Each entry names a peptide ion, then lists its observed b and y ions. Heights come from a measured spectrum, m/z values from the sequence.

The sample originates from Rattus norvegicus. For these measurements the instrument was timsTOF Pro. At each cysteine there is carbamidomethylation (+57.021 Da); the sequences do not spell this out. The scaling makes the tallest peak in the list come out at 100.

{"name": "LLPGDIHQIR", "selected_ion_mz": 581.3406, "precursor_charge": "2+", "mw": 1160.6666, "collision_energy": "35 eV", "mz_values": [288.20,381.25,553.32,666.40,746.42,781.43,838.45,935.51], "intensity_values": [48,6,71,42,72,59,74,100], "annotation": ["y2","b4","y4","y5","b7","y6","y7","y8"]}

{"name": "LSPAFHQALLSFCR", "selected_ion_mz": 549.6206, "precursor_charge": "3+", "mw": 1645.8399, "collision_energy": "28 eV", "mz_values": [369.21,482.22,483.26,566.29,569.25,639.82,653.34,675.34,682.33,723.87,767.39,795.42,852.44,866.46,965.52,994.51,1131.57], "intensity_values": [30,35,37,28,61,54,30,25,31,100,11,46,20,29,10,5,27], "annotation": ["b4","y3","b9²⁺","y9²⁺","y4","y10²⁺","b6","y11²⁺","y5","y12²⁺","y13²⁺","y6","b8","y7","b9","y8","y9"]}

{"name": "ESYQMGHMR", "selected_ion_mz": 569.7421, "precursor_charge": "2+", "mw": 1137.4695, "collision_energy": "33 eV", "mz_values": [306.16,380.15,443.22,500.24,508.20,631.28,759.34,922.40,964.37,1009.43], "intensity_values": [66,79,55,100,54,97,43,51,34,19], "annotation": ["y2","b3","y3","y4","b4","y5","y6","y7","b8","y8"]}

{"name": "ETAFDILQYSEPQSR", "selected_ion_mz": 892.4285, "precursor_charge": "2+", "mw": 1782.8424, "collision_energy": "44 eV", "mz_values": [449.20,487.26,564.23,616.30,677.31,703.34,790.40,866.40,918.46,994.46,1107.54,1335.65], "intensity_values": [63,78,53,45,11,77,18,100,64,40,63,10], "annotation": ["b4","y4","b5","y5","b6","y6","b7","y7","b8","y8","y9","y11"]}

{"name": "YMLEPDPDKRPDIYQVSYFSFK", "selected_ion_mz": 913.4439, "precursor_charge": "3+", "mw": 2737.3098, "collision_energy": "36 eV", "mz_values": [381.21,408.20,537.24,729.34,778.38,867.41,995.51,1101.55,1166.07,1222.61,1223.08,1245.59], "intensity_values": [100,54,39,65,11,62,99,80,10,86,75,22], "annotation": ["y3","b3","b4","b12²⁺","y6","b14²⁺","y16²⁺","y18²⁺","y19²⁺","y20²⁺","b20²⁺","b10"]}

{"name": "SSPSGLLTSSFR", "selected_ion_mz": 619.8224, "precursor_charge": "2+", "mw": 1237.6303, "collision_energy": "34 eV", "mz_values": [359.16,496.25,597.30,642.35,710.38,880.49,967.52,1064.53,1064.57], "intensity_values": [53,100,95,64,53,90,64,41,23], "annotation": ["b4","y4","y5","b7","y6","y8","y9","b11","y10"]}

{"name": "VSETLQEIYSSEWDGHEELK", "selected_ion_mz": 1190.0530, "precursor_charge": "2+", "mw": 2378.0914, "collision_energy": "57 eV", "mz_values": [260.20,417.20,530.28,658.34,787.38,900.47,1316.58,1592.72], "intensity_values": [72,66,25,100,31,35,19,15], "annotation": ["y2","b4","b5","b6","b7","b8","y11","y13"]}

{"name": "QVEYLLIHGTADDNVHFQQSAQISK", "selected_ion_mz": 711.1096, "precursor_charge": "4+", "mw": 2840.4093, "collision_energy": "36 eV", "mz_values": [357.18,546.32,633.36,693.86,761.42,844.41,889.47,923.44,991.97,1036.54,1173.60,1272.67], "intensity_values": [69,34,100,55,42,82,46,23,58,38,50,32], "annotation": ["b3","y5","y6","y12²⁺","y7","y15²⁺","y8","y17²⁺","y18²⁺","y9","y10","y11"]}

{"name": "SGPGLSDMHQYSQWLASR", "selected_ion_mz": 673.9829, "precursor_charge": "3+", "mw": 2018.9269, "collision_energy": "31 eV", "mz_values": [299.14,412.22,446.27,499.25,632.35,638.32,703.84,745.32,761.35,804.86,847.44,861.41,889.92,923.41,938.44,1010.51,1138.56], "intensity_values": [37,51,45,7,57,57,62,61,28,100,46,35,46,49,69,37,51], "annotation": ["b4","b5","y4","b6","y5","y10²⁺","y11²⁺","b8","y12²⁺","y13²⁺","y7","y14²⁺","y15²⁺","b17²⁺","y16²⁺","y8","y9"]}

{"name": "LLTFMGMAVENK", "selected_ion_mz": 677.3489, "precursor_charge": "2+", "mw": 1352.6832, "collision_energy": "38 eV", "mz_values": [227.18,261.16,328.22,390.20,475.29,489.27,560.30,606.33,663.35,691.34,748.37,794.39,879.41,1026.47,1127.52,1240.61], "intensity_values": [100,65,64,47,43,38,65,35,15,48,77,20,75,45,23,52], "annotation": ["b2","y2","b3","y3","b4","y4","y5","b5","b6","y6","y7","b7","y8","y9","y10","y11"]}

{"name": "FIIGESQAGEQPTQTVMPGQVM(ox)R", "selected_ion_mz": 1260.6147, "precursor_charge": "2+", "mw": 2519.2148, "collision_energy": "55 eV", "mz_values": [421.22,549.28,703.36,846.44,1034.51,1162.57,1360.67], "intensity_values": [100,71,42,71,23,58,9], "annotation": ["y3","y4","y6","b8","y9","y10","y12"]}

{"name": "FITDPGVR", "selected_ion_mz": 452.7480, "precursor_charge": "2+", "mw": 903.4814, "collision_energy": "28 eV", "mz_values": [261.16,274.19,428.26,477.23,543.29,644.34,757.42], "intensity_values": [25,71,100,20,19,67,23], "annotation": ["b2","y2","y4","b4","y5","y6","y7"]}

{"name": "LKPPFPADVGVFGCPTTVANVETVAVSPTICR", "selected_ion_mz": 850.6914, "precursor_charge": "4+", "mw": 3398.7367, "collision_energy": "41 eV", "mz_values": [323.67,448.23,452.24,511.79,549.28,561.32,646.33,680.41,733.37,743.38,832.43,903.47,958.00,965.55,978.01,1002.54,1022.57,1035.03,1084.56,1103.59,1149.09,1232.63,1284.66,1485.76], "intensity_values": [76,55,53,50,80,45,61,36,100,50,49,25,76,18,45,58,55,19,41,21,41,20,74,17], "annotation": ["y5²⁺","y3","y8²⁺","b10²⁺","y4","b11²⁺","y5","b6","y6","b14²⁺","y7","y8","y18²⁺","b9","b19²⁺","y9","b10","b20²⁺","b21²⁺","y10","b22²⁺","y11","b25²⁺","b14"]}

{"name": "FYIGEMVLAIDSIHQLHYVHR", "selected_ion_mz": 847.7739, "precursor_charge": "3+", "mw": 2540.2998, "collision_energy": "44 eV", "mz_values": [311.14,312.18,411.25,424.22,481.24,545.29,574.31,610.29,645.35,702.86,711.37,741.33,759.40,794.92,795.41,824.45,840.40,851.46,901.00,952.51,966.52,984.51,1024.52,1031.04,1059.55,1089.57,1116.09,1197.62,1202.65,1252.63,1289.69,1404.71,1517.80,1701.92], "intensity_values": [99,55,43,36,36,49,46,49,100,26,70,31,39,10,28,53,24,64,27,20,5,11,56,23,79,20,32,41,24,21,11,12,14,20], "annotation": ["b2","y2","y3","b3","b4","y8²⁺","y4","b5","y10²⁺","y11²⁺","y5","b6","y12²⁺","y13²⁺","b14²⁺","y6","b7","y14²⁺","y15²⁺","y7","y16²⁺","b17²⁺","b9","y17²⁺","y18²⁺","y8","y19²⁺","y20²⁺","y9","b11","y10","y11","y12","y14"]}